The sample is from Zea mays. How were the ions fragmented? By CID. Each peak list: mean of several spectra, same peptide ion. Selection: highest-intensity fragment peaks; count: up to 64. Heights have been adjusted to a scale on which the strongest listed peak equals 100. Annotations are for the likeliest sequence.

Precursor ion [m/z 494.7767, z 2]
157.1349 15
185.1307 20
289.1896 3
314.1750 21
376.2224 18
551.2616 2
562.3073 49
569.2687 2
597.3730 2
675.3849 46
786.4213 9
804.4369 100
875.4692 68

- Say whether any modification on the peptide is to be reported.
  No, nothing to report.

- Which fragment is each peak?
  289.1896 = y(3) +AAK; 376.2224 = y(4) +S; 562.3073 = y(5) +W; 675.3849 = y(6) +L; 804.4369 = y(7) +E; 875.4692 = y(8) +A; 185.1307 = b(2) +LA; 314.1750 = b(3) +E; 786.4213 = y(7)-18; 157.1349 = a(2)

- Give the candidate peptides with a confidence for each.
  LAELWSAAK (confidence 0.99)

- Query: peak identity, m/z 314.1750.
  At m/z 314.1750: b(3), corresponding to the first 3 residues (LAE), charge 1+.

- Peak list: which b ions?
  b2 and b3.